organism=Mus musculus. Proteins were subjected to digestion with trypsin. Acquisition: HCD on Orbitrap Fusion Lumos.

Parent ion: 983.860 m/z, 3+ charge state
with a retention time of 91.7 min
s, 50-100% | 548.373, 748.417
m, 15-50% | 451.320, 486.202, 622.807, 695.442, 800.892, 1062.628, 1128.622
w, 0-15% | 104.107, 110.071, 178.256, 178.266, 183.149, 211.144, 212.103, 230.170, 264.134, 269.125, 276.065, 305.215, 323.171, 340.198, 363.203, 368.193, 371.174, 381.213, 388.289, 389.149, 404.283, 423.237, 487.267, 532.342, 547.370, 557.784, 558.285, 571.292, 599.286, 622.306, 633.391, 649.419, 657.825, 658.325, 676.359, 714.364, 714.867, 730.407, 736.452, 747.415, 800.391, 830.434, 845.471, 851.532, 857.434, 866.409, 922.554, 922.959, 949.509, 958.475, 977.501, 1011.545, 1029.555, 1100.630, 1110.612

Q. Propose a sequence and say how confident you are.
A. (tmtpro)-EGANPGFHEAIGDIMALSVSTPK(tmtpro) (99%)

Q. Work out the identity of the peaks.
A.
- 110.07: imm(H)
- 269.13: int. NPG
- 305.22: whole tag
- 451.32: y1
- 548.37: y2
- 557.78: b8++
- 558.29: b8++ iso1
- 622.31: b9++
- 622.81: b9++ iso1
- 649.42: y3
- 657.83: b10++
- 658.33: b10++ iso1
- 676.36: b4
- 714.36: b11++
- 714.87: b11++ iso1
- 736.45: y4
- 800.39: b13++
- 800.89: b13++ iso1
- 830.43: b6
- 845.47: y14-NH3++
- 922.55: y6
- 949.51: a7
- 977.50: b7
Further peaks fit a co-eluting peptide: (tmtpro)-VQTDPPSVPIC(cam)DLYPNGVFPK(tmtpro)/3 at m/z 984.54, with b2 532.34, b3 633.39, y3 695.44, b4 748.42, y5 851.53, b7 1029.56, y7 1062.63, b8 1128.62